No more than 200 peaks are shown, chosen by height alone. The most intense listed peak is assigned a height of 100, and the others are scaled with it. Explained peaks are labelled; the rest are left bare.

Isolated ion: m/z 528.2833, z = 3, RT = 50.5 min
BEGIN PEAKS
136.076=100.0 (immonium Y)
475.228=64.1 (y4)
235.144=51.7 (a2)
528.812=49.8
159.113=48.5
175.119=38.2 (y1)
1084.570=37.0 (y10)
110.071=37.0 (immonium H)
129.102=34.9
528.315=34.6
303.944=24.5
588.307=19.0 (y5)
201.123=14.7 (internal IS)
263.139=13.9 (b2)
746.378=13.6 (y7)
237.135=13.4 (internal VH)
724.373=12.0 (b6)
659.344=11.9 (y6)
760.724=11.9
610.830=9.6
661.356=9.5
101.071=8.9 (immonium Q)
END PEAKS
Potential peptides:
  YVVHPQISALNADR (near certain)
Elemental formula: C70H111N21O21
Calculated mass: 1581.8263 Da
Mass error: +1.1 ppm
Matched intensity: 66%
Bonds covered: 8 of 13
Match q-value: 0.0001
Protein: Large ribosomal subunit protein mL65 (Mrps30, Q9D0G0)
Location: 91-104
Observed mass: 1581.828 Da
Order not fixed by the main ion series: Y1-V2, V3-H4, P5-Q6, N11-D13

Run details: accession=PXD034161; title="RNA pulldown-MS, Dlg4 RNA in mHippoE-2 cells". Species sampled: Mus musculus. Proteolytic enzyme: trypsin. Measurements were performed with Q Exactive HF as the instrument.